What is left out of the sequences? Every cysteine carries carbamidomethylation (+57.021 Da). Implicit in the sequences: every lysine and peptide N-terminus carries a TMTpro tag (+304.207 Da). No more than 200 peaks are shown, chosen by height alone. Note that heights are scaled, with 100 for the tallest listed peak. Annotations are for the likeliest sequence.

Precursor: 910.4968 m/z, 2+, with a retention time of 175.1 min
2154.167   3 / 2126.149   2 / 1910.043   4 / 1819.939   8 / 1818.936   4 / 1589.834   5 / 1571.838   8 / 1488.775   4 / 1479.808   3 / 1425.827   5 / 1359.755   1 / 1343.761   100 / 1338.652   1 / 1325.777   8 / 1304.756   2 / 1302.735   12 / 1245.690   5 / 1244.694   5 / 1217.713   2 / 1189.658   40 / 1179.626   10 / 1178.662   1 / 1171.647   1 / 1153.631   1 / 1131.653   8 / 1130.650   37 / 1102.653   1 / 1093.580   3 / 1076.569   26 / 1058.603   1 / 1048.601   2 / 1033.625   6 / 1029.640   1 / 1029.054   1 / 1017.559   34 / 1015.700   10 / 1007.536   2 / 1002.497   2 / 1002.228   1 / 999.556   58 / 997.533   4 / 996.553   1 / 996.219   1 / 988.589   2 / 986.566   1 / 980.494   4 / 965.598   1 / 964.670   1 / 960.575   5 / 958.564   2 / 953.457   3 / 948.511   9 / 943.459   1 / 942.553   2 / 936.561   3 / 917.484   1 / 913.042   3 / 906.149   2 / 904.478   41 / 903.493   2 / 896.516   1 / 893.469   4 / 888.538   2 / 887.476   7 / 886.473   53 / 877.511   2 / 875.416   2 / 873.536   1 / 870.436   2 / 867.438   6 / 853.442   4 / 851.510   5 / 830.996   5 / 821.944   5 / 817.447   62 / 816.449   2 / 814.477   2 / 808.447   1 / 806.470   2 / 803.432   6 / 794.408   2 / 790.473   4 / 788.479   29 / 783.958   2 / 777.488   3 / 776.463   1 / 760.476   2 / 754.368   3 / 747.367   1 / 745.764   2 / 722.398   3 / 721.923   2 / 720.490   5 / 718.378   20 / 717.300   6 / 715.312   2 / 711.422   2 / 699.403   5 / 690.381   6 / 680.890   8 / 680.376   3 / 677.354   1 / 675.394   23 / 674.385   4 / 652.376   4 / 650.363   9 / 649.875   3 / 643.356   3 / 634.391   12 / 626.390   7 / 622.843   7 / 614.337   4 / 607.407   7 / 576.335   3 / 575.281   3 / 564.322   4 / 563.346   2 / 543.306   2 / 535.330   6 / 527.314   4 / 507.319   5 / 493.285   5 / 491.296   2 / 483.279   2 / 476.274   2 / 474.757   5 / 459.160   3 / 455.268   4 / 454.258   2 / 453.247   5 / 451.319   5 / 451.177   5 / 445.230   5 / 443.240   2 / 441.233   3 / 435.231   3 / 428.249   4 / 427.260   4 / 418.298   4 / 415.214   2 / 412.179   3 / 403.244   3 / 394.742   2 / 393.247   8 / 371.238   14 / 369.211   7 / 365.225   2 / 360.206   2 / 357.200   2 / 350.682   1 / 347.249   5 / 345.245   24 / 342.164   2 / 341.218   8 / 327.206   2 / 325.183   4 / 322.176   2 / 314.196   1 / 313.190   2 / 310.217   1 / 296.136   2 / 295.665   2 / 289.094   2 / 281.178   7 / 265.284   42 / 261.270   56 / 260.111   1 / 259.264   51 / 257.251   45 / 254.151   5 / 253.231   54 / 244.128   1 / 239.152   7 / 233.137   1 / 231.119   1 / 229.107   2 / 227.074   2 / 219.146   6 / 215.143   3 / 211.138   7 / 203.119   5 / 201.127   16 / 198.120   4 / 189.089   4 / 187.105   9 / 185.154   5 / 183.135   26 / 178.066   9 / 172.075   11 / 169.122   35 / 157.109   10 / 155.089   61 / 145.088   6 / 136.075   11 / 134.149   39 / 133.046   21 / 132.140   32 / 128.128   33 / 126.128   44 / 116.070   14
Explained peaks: 803.432 is y7, 476.274 is b3 +GGG, 718.378 is b5 +NQ, 817.447 is b6 +V, 904.478 is b7 +S, 1017.559 is b8 +L, 1130.650 is b9 +L, 1244.694 is b10 +N, 1343.761 is b11 +V, 886.473 is b7-H2O, 999.556 is b8-H2O, 690.381 is a5, 1102.653 is a9, 341.218 is int(LLN), 428.249 is int(QVSL), 126.128 is tag reporter, 128.128 is tag reporter, 132.140 is tag reporter, 134.149 is tag reporter, 887.476 is b7-H2O iso1, 1131.653 is b9 iso1, 1245.690 is b10 iso1
Suggested sequence: GGGNQVSLLNVVMDL
Conf.: secure
Precursor error: -2.4 ppm
Explained intensity: 34%
Backbone bonds with an ion: 8 of 14
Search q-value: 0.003
Termini: one end was not made by the enzyme

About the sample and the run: Organism of origin: Cricetulus griseus. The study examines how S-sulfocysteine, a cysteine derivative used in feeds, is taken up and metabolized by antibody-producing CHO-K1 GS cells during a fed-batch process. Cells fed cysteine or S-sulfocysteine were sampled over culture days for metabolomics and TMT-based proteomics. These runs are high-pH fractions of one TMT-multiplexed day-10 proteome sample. The sample: run type: fraction series; strain: CHO-K1 GS; material: cells; extract: tryptic peptides, high pH reversed-phase fraction; fraction: fraction 3. Digestion: trypsin. Mass spectrometer: timsTOF Pro.